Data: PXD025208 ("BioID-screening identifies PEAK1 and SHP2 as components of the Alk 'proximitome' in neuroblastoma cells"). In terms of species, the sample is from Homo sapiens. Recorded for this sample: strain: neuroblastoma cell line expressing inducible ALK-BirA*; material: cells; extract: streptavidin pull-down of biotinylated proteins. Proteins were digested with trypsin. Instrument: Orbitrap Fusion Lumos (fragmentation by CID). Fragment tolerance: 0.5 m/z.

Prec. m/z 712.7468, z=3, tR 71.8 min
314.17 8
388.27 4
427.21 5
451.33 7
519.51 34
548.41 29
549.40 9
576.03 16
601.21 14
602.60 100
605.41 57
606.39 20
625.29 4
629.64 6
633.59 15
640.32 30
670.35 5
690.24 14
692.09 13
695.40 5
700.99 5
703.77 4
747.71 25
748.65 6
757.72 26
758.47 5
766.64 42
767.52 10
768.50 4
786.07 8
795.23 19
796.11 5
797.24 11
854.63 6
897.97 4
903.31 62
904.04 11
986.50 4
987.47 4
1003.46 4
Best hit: MSLPDVDLDLK[TMTpro]GPK[TMTpro] (prob. 0.99)
Modified residues: a TMTpro tag on K11 and a TMTpro tag on K14; Molecular formula: C83[13C]14H164N18[15N]4O28S; Calculated mass: 2135.2157 Da; Precursor mass error: +1.3 ppm; Share of listed intensity explained: 85%; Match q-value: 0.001; Protein match: Neuroblast differentiation-associated protein AHNAK (AHNAK, Q09666); Protein positions: 1067-1080; Order taken from the database: M1-S2
Matched peaks:
* 451.33 = y1
* 548.41 = y2
* 605.41 = y3
* 519.51 = y4++
* 576.03 = y5++
* 633.59 = y6++
* 690.24 = y7++
* 747.71 = y8++
* 797.24 = y9++
* 854.63 = y10++
* 903.31 = y11++
* 602.60 = y11+++
* 640.32 = y12+++
* 758.47 = b7
* 986.50 = b9
* 766.64 = b11++
* 795.23 = b12++
* 314.17 = b3-H2O
* 625.29 = b6-H2O
* 427.21 = b8-H2O++
* 757.72 = b11-H2O++
* 786.07 = b12-H2O++
* 549.40 = y2 13C
* 606.39 = y3 13C